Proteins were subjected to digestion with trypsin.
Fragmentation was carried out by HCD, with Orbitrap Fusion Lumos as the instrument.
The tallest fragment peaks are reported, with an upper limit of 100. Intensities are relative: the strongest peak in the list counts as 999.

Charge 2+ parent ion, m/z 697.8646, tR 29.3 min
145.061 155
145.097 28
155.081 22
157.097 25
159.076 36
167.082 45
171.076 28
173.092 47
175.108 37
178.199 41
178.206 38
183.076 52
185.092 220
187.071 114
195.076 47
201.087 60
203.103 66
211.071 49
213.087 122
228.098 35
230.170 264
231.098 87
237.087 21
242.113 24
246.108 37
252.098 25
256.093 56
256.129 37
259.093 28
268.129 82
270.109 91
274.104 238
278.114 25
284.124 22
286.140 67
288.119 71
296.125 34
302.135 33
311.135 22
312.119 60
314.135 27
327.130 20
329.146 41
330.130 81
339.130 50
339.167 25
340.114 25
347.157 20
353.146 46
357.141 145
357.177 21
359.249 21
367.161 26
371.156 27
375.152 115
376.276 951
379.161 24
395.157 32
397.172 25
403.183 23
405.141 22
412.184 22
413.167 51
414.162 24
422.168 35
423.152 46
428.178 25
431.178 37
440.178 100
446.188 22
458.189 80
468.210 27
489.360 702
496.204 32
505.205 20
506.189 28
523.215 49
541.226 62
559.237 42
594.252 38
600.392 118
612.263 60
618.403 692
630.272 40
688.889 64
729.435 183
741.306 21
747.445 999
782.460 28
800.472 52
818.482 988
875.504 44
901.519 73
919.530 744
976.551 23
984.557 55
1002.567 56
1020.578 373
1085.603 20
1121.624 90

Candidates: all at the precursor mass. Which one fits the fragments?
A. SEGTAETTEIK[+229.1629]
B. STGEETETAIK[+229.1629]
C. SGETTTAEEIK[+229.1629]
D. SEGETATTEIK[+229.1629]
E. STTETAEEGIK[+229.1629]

The answer is C.

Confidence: firm
Ions assigned:
y1+ 376.28
y2+ 489.36
y3+ 618.40
y4+ 747.45
y5+ 818.48
y6+ 919.53
y7+ 1020.58
y8+ 1121.62
b2+ 145.06
b3+ 274.10
b4+ 375.15
y1-NH3+ 359.25
y3-H2O+ 600.39
y4-H2O+ 729.44
y5-H2O+ 800.47
y6-H2O+ 901.52
y7-H2O+ 1002.57
b3-H2O+ 256.09
b4-H2O+ 357.14
b5-H2O+ 458.19
b6-H2O+ 559.24
b7-H2O+ 630.27
a3+ 246.11
a4+ 347.16
TA-CO internal 145.10
TA-H2O internal 155.08
GE-CO internal 159.08
TA internal 173.09
TT-CO internal 175.11
AE-H2O internal 183.08
TT-H2O internal 185.09
GE internal 187.07
AE internal 201.09
TT internal 203.10
ET-H2O internal 213.09
ET internal 231.10
EE internal 259.09
GET-H2O internal 270.11
TAE-H2O internal 284.12
GET internal 288.12
TAE internal 302.14
AEE-H2O internal 312.12
AEE internal 330.13
TTAE internal 403.18
TAEE internal 431.18
whole tag 230.17